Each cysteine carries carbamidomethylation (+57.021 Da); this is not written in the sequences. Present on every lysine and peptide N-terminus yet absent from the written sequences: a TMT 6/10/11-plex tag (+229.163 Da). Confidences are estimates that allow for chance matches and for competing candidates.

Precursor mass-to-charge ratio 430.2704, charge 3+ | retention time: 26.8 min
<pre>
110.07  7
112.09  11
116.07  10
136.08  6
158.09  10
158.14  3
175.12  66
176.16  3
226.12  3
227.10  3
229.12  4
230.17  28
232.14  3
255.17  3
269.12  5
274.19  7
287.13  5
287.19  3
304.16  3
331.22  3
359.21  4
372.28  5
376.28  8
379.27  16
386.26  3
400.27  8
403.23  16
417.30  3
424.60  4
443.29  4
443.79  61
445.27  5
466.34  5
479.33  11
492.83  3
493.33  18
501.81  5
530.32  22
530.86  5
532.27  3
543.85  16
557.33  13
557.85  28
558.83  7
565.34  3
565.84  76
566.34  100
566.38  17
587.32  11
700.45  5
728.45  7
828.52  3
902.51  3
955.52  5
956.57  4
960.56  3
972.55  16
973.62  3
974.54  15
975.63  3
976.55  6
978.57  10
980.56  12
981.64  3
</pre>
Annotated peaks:
- y_1, 175.12
- b_4 2+, 443.79
- cleaved tag, 230.17
- b_6 2+, 557.85
- b_5 2+, 493.33
- b_3 2+, 379.27
- y_3, 403.23
- immonium R-NH3, 112.09
- y_1-NH3, 158.09
- b_2, 400.27
- y_6 2+, 501.81
- y_2-NH3, 287.13
- y_5 2+, 445.27
- a_2, 372.28
- b_1, 287.19
- y_4, 532.27
- y_2, 304.16
First choice: GLKEVER
Confidence: 0.99
Modified residues: only the fixed ones
Formula: C51[13C]8H103N13[15N]2O16
Monoisotopic mass: 1287.7916 Da
Precursor mass error: -1.8 ppm
Share of listed intensity explained: 38%
Bond coverage: 6 of 6
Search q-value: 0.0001
Source protein: Creatine kinase S-type, mitochondrial (Ckmt2, Q6P8J7)
Location: 290-296
Protein's organism: Mus musculus
Observed mass: 1287.789 Da
Stretches of unproven order: none

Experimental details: Sampled organism(s): Mus musculus. Experimental condition: strain: C57BL/6N; sex: male and female mixed in TMT set. Digestion enzyme: trypsin. Precursors were fragmented using HCD; instrument: Orbitrap Exploris 240.